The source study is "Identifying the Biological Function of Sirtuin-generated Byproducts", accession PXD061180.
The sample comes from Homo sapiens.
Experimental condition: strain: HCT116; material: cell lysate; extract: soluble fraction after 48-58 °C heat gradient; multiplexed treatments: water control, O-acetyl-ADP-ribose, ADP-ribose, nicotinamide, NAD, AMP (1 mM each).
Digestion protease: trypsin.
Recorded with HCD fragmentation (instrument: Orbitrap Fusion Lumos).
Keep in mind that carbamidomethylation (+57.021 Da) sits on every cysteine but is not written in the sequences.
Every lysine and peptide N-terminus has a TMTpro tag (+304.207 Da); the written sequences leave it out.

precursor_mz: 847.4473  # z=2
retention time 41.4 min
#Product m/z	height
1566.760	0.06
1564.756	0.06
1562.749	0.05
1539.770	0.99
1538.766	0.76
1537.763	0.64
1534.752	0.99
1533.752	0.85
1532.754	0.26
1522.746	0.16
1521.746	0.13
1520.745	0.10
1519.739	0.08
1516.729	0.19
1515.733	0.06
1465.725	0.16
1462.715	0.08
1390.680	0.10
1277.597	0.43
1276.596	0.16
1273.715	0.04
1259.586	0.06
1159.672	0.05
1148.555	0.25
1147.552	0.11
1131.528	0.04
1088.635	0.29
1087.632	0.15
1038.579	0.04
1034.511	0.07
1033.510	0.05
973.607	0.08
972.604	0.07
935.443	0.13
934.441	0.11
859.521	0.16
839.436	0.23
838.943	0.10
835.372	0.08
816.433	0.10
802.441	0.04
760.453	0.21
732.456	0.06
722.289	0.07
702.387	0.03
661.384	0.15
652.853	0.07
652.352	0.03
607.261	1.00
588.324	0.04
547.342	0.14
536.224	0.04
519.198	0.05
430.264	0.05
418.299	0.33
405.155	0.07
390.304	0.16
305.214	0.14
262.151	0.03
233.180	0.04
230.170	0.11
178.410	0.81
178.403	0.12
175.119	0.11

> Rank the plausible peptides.
IENVVLDANCSR - very high

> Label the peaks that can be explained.
mz,ion
175.119,y1
262.151,y2
305.214,cleaved tag
390.304,a1
405.155,y3-NH3
418.299,b1
519.198,y4-NH3
536.224,y4
547.342,b2
607.261,y5
661.384,b3
722.289,y6
732.456,a4
760.453,b4
835.372,y7
859.521,b5
934.441,y8
972.604,b6
1033.510,y9
1087.632,b7
1147.552,y10
1276.596,y11